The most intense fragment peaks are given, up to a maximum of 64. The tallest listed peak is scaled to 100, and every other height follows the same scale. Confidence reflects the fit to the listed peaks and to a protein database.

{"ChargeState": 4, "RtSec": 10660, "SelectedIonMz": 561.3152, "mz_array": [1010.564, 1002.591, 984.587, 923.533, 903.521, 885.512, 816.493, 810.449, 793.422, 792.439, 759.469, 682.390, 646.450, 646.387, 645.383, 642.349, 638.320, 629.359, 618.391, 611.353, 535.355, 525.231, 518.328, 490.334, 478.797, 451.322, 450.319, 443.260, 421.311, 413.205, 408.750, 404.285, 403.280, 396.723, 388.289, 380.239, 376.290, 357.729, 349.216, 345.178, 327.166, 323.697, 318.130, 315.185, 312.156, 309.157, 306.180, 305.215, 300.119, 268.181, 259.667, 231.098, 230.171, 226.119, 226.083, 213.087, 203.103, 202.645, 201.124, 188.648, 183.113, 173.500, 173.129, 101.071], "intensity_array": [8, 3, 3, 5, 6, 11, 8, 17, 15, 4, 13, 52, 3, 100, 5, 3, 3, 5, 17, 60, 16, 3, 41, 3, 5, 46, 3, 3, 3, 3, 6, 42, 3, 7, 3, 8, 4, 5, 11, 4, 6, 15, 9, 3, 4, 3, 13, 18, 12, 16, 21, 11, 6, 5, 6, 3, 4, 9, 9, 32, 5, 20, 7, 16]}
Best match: [TMTpro]-VNQIGSVTESLQAC[Carbamidomethyl]K[TMTpro] 65%; [TMTpro]-VNQIGSVTESIQAC[Carbamidomethyl]K[TMTpro] 35%
Peak assignments for the first candidate: 101.07 Imm-Q, 173.13 int VT-CO, 183.11 int VT-H2O, 201.12 int VT, 203.10 int TE-CO, 213.09 int TE-H2O, 231.10 int TE, 300.12 int TES-H2O, 305.22 intact tag, 306.18 y2++, 318.13 int TES, 345.18 int GSVT, 376.29 a1, 404.29 b1, 451.32 y1, 490.33 a2, 518.33 b2, 611.35 y2, 618.39 a3, 629.36 b3-NH3, 646.39 b3, 682.39 y3, 759.47 b4, 792.44 y4-H2O, 793.42 y4-NH3, 810.45 y4, 816.49 b5, 885.51 b6-H2O, 903.52 b6, 923.53 y5, 984.59 b7-H2O, 1002.59 b7, 1010.56 y6

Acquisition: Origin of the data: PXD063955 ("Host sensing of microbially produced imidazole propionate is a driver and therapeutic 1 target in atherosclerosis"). Sample from Mus musculus. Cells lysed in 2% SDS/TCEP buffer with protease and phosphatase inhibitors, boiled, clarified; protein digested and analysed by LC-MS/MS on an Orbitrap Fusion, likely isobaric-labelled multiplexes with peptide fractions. Peptides were generated by digestion with trypsin. Spectra from Orbitrap Fusion, fragmentation method HCD.